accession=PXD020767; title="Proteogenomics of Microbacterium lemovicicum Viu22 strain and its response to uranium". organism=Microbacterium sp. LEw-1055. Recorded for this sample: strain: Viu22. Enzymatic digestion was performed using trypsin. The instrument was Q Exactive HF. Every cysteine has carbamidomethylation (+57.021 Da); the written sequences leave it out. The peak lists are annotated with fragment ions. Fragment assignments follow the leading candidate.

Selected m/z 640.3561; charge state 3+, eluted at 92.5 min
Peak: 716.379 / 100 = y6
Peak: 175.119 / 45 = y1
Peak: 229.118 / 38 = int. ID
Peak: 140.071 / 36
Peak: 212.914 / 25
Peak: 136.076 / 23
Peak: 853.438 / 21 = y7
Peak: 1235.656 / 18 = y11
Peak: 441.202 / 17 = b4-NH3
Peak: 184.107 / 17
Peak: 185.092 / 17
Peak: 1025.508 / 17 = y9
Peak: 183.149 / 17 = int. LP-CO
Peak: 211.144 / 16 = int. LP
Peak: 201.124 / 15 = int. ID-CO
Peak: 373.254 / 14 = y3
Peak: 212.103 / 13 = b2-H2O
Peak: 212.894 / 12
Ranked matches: {"QTIDLLPLTAHPMDVVR": "very likely"}
Precursor mass error: +6.2 ppm; Explained intensity: 72%; Measured neutral mass: 1918.046 Da